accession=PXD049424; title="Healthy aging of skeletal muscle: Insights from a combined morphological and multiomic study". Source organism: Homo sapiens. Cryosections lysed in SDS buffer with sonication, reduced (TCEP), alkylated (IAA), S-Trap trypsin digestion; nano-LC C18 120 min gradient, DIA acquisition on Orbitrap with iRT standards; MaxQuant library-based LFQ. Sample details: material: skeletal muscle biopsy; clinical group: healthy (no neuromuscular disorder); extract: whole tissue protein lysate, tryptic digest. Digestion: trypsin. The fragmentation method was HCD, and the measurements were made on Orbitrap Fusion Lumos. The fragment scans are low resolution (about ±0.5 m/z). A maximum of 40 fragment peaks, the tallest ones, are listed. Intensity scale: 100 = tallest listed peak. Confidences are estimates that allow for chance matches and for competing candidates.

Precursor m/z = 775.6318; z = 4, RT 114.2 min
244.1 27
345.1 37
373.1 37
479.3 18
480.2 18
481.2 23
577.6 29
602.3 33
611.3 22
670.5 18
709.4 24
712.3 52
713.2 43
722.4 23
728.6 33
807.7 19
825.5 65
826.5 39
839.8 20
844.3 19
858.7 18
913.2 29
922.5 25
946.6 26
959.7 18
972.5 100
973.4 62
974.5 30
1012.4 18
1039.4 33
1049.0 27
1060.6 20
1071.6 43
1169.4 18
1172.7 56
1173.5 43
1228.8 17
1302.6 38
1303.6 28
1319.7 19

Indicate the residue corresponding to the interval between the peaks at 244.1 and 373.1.
Gap 129.0: glutamate (E), residue mass 129.0.

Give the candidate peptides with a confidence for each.
NEEIDEMIKEAPGPINFTVFLTMFGEK, probability 0.99

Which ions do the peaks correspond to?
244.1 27 b2+
345.1 37 a3+
373.1 37 b3+
479.3 18 unassigned
480.2 18 y4+
481.2 23 unassigned
577.6 29 unassigned
602.3 33 unassigned
611.3 22 y5+
670.5 18 unassigned
709.4 24 y19+++
712.3 52 y6+
713.2 43 unassigned
722.4 23 unassigned
728.6 33 b13++
807.7 19 unassigned
825.5 65 y7+
826.5 39 y7+ isotope
839.8 20 unassigned
844.3 19 b7-NH3+
858.7 18 unassigned
913.2 29 unassigned
922.5 25 unassigned
946.6 26 unassigned
959.7 18 unassigned
972.5 100 y8+
973.4 62 y8+ isotope
974.5 30 unassigned
1012.4 18 unassigned
1039.4 33 unassigned
1049.0 27 unassigned
1060.6 20 unassigned
1071.6 43 y9+
1169.4 18 unassigned
1172.7 56 y10+
1173.5 43 y10+ isotope
1228.8 17 unassigned
1302.6 38 b11+
1303.6 28 b11+ isotope
1319.7 19 y11+